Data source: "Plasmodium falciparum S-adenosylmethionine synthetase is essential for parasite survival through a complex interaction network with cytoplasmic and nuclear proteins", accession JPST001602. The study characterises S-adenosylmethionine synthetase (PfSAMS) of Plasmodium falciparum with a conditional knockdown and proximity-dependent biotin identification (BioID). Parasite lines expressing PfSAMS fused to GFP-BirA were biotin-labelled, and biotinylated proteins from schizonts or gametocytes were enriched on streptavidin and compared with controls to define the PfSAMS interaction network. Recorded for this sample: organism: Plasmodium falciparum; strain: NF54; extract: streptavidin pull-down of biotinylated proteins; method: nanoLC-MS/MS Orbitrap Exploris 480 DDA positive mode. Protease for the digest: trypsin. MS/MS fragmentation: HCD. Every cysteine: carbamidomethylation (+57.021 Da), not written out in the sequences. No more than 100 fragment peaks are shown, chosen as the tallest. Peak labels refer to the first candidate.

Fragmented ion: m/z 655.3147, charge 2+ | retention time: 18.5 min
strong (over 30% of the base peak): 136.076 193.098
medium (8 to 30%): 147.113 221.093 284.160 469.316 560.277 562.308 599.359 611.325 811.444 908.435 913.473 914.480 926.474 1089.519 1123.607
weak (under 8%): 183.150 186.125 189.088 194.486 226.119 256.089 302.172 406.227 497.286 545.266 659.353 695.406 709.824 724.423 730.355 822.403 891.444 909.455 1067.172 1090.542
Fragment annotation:
y1 +K	147.113
y4 +HNV	497.286
y5 +N	611.325
y6 +I	724.423
y7 +S	811.444
y7 2+	406.227
y8 +D	926.474
y9 +Y	1089.519
y9 2+	545.266
b2 +GY	221.093
y8-NH3	909.455
a2	193.098
immonium Y	136.076
Likeliest peptide: GYYDSINHNVK
Confidence in the match: firm, 99%
Elemental formula: C58H84N16O19
Bond coverage: 7 of 10
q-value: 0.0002